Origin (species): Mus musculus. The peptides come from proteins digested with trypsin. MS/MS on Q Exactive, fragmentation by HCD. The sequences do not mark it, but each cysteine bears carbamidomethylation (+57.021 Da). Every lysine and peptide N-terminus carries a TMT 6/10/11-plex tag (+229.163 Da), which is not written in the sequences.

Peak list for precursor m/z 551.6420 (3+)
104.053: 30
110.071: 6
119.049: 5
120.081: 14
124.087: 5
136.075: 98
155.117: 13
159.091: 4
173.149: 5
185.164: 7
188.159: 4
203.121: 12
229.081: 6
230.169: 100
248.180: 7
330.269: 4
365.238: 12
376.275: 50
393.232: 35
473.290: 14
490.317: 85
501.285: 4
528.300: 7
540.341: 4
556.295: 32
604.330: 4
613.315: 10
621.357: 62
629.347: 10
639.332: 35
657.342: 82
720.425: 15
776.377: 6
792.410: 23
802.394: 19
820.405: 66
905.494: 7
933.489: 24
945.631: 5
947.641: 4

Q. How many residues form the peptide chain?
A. Residues: 9.

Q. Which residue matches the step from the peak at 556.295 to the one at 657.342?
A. Measured gap 101.047 versus residue mass 101.048: a match to threonine (T).

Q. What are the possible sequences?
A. YYTYLVMNK
Probability: 0.99

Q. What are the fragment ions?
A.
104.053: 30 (Imm-M)
110.071: 6 (none)
119.049: 5 (none)
120.081: 14 (none)
124.087: 5 (none)
136.075: 98 (Imm-Y)
155.117: 13 (none)
159.091: 4 (none)
173.149: 5 (none)
185.164: 7 (none)
188.159: 4 (none)
203.121: 12 (none)
229.081: 6 (none)
230.169: 100 (whole tag)
248.180: 7 (none)
330.269: 4 (none)
365.238: 12 (a1)
376.275: 50 (y1)
393.232: 35 (b1)
473.290: 14 (y2-NH3)
490.317: 85 (y2)
501.285: 4 (none)
528.300: 7 (a2)
540.341: 4 (none)
556.295: 32 (b2)
604.330: 4 (y3-NH3)
613.315: 10 (none)
621.357: 62 (y3)
629.347: 10 (a3)
639.332: 35 (b3-H2O)
657.342: 82 (b3)
720.425: 15 (y4)
776.377: 6 (none)
792.410: 23 (a4)
802.394: 19 (b4-H2O)
820.405: 66 (b4)
905.494: 7 (a5)
933.489: 24 (b5)
945.631: 5 (none)
947.641: 4 (none)